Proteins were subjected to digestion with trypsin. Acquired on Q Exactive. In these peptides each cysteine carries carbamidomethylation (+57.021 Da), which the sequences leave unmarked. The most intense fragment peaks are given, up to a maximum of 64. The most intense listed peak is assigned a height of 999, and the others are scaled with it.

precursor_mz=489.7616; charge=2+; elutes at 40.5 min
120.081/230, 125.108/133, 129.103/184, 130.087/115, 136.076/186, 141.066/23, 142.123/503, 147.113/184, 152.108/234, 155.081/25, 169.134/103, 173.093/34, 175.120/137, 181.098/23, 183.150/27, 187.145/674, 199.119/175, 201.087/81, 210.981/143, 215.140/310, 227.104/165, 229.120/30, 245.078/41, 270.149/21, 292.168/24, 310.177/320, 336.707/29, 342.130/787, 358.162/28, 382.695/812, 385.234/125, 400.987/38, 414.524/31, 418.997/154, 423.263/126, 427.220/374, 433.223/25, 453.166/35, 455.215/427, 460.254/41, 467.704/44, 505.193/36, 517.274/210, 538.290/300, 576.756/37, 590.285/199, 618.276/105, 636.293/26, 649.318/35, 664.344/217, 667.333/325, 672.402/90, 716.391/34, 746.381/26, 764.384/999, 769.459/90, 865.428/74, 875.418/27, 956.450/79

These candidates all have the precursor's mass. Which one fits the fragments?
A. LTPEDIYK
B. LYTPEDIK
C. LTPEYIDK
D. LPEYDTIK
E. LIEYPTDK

Option A.

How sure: 99%
Annotation:
- 129.103: y(1)-H2O
- 130.087: y(1)-NH3
- 136.076: immonium Y
- 147.113: y(1)
- 187.145: a(2)
- 215.140: b(2)
- 227.104: internal PE
- 229.120: internal DI
- 245.078: internal ED
- 292.168: y(2)-H2O
- 310.177: y(2)
- 342.130: internal PED
- 358.162: internal EDI
- 382.695: y(6) 2+
- 423.263: y(3)
- 433.223: y(7) 2+
- 455.215: internal PEDI
- 538.290: y(4)
- 618.276: internal PEDIY
- 649.318: y(5)-H2O
- 667.333: y(5)
- 746.381: y(6)-H2O
- 764.384: y(6)
- 865.428: y(7)